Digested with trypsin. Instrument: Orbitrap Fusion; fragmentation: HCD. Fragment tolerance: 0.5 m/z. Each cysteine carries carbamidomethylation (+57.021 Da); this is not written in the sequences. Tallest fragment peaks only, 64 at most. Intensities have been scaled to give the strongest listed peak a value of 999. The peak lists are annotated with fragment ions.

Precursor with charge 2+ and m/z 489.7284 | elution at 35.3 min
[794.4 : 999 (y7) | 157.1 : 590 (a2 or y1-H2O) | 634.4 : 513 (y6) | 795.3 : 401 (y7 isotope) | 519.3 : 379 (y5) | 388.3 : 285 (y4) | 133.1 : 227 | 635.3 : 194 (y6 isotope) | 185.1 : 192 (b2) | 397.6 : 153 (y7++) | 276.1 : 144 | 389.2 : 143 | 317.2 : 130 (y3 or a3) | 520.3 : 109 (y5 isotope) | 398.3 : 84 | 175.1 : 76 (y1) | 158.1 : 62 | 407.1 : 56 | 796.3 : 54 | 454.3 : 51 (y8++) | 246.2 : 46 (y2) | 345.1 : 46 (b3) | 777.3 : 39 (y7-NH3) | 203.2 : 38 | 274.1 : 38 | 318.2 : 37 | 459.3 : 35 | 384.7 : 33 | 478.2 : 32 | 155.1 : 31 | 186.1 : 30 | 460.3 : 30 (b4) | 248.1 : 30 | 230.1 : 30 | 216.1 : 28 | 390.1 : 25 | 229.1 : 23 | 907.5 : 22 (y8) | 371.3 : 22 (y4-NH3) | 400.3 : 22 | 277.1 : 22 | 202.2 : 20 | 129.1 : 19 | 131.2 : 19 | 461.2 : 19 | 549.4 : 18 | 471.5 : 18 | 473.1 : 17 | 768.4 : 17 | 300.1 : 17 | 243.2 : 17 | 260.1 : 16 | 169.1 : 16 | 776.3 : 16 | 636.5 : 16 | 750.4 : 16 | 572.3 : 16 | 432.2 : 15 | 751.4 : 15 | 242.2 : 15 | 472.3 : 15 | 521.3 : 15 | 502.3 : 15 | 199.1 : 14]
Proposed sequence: ALCDMAAAR
Match probability: 99%
Close rivals: none
Modified residues: only the fixed ones
Chemical formula: C38H67N13O13S2
Theoretical neutral mass: 977.4423 Da
Mass error: -0.0 ppm
Bond coverage: 7 of 8
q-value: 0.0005